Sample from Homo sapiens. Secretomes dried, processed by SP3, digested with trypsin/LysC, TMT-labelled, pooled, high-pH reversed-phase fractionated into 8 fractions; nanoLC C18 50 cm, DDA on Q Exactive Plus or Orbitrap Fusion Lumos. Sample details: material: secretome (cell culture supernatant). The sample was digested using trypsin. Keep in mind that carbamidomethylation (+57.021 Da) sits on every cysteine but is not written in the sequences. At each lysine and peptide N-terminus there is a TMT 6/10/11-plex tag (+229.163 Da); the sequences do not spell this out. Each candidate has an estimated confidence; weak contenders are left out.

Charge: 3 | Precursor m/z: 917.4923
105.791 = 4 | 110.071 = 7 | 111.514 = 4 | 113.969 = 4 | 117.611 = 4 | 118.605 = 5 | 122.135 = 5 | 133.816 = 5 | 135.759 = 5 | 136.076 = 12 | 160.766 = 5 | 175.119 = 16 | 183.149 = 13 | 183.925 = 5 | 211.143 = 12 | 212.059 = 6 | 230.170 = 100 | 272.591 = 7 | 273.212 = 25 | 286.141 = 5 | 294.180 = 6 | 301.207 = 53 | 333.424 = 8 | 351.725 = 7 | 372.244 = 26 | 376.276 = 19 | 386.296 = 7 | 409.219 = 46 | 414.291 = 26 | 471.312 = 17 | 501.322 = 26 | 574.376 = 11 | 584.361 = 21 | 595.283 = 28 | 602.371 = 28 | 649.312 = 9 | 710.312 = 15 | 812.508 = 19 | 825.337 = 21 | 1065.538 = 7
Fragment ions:
  175.119 y1 +R
  409.219 y3 +YA
  595.283 y5 +AD
  710.312 y6 +D
  825.337 y7 +D
  649.312 y9^2 +KD
  301.207 b1 +A
  414.291 b2 +I
  501.322 b3 +S
  602.371 b4 +T
  812.508 b6 +PI
  584.361 b4-18
  273.212 a1
  386.296 a2
  574.376 a4
  183.149 internal-PI-28
  211.143 internal-PI
  286.141 internal-STP
  136.076 Y immonium
  230.170 tag ion
Plausible peptides:
1. AISTPIITAQLDKDDDADYAR (high, 99%)
Modified residues: only the fixed ones; Theoretical neutral mass: 2749.4540 Da; Share of listed intensity explained: 76%; Bonds covered: 11 of 20; Protein match: DNA-directed RNA polymerase III subunit RPC1 (POLR3A, O14802); Measured neutral mass: 2749.455 Da; Order not fixed by the main ion series: P5-I6, I7-D12, K13-D14, A17-D18, Y19-A20